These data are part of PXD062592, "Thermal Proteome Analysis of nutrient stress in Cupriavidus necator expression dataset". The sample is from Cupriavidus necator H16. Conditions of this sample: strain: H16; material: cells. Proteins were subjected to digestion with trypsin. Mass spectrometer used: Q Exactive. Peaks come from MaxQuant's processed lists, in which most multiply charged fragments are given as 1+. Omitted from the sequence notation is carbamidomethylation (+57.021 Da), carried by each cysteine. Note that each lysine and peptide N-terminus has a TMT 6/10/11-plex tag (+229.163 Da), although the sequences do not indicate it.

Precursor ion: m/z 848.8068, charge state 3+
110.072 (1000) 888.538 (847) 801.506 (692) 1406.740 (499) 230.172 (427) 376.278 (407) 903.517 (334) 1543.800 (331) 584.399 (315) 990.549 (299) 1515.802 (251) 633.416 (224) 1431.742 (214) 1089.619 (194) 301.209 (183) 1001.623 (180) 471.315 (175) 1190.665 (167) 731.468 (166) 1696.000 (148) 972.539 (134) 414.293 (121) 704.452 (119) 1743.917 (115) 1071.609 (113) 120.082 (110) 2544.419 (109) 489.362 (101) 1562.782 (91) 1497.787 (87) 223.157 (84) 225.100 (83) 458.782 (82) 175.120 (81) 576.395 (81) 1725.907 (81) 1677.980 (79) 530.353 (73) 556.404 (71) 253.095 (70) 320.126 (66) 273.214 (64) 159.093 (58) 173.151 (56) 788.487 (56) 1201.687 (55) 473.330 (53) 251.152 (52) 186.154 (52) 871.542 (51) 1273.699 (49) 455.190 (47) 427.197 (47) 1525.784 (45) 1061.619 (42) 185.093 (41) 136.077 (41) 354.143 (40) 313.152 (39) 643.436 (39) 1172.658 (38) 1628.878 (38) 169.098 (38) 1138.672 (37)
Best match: ALGIFGDSVTTDHISPAGSIK
Reliability: 99%
Modified residues: only the fixed ones | Backbone bonds with an ion: 19 of 20 | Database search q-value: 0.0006 | Protein match: Aconitate hydratase (acnA, Q0K8F1) | Residues whose order the peaks leave open: T11-D12
Peak assignments: immonium H = 110.072, immonium F = 120.082, internal PA = 169.098, internal SP = 185.093, internal HI-CO = 223.157, internal DH-CO = 225.100, intact tag = 230.172, internal HI = 251.152, internal DH = 253.095, a1 = 273.214, b1 = 301.209, internal SPAG = 313.152, internal FGD = 320.126, internal TDH = 354.143, y1 = 376.278, b2 = 414.293, internal TTDH = 455.190, b3 = 471.315, y2 = 489.362, a4 = 556.404, y3 = 576.395, b4 = 584.399, y4 = 633.416, y5 = 704.452, b5 = 731.468, b6 = 788.487, y6 = 801.506, y7 = 888.538, b7 = 903.517, b8-H2O = 972.539, b8 = 990.549, y8 = 1001.623, a9 = 1061.619, b9-H2O = 1071.609, b9 = 1089.619, b10-H2O = 1172.658, b10 = 1190.665, b11-H2O = 1273.699, b12 = 1406.740, a13 = 1515.802, b13-H2O = 1525.784, b13 = 1543.800, b15-H2O = 1725.907, b15 = 1743.917, precursor = 2544.419